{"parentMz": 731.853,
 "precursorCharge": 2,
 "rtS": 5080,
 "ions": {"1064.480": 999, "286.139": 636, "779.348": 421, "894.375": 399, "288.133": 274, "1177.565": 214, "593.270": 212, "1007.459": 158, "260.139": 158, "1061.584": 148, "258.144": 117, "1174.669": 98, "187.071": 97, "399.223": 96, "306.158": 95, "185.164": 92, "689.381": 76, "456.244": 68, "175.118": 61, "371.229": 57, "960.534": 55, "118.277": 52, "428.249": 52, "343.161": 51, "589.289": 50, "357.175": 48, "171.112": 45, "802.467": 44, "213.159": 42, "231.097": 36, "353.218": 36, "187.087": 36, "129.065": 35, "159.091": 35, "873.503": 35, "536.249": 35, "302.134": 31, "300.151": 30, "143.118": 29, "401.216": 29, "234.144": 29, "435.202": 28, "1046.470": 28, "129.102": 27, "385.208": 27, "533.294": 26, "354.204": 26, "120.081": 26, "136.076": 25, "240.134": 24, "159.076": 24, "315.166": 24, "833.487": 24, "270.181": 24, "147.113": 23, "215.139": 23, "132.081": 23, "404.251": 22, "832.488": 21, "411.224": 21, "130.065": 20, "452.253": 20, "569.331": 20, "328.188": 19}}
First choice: ADVIGLDWGTEMR
Reliability: high
Mods: none
Monoisotopic mass: 1461.6922 Da
Explained intensity: 72%
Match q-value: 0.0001
From protein: Uroporphyrinogen decarboxylase (AXG93_4170s1160, A0A176VNX3)
Species: Marchantia polymorpha
Measured neutral mass: 1461.691 Da
Residues the ladder does not order: A1-D2
Fragment annotation:
int(IG-CO): 143.118
a2+: 159.076
immonium W: 159.091
int(IG): 171.112
y1+: 175.118
int(VI-CO): 185.164
b2+: 187.071
int(VI): 213.159
int(TE): 231.097
a3+: 258.144
int(VIG): 270.181
b3+: 286.139
y2+: 306.158
int(DVI): 328.188
a4+: 371.229
int(DVIG): 385.208
b4+: 399.223
a5+: 428.249
y3+: 435.202
b5+: 456.244
y4+: 536.249
b6+: 569.331
y10++: 589.289
y5+: 593.270
y6+: 779.348
y7+: 894.375
y8+: 1007.459
y9-H2O+: 1046.470
y9+: 1064.480
y10+: 1177.565

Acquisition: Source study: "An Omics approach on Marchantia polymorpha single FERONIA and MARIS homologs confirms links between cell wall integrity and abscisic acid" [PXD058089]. The sample comes from Marchantia polymorpha. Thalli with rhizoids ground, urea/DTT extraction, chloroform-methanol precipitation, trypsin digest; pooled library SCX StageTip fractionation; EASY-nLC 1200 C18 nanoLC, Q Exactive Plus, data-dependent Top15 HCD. The sample: run type: fraction series; material: thallus with rhizoids; pooled conditions: Tak-1, Tak-2, Mpfer-1, Mpmri-1; extract: strong cation exchange fractionation; fraction: SCX fraction 6. Cleavage enzyme: trypsin. Spectra were recorded on Q Exactive Plus using HCD fragmentation.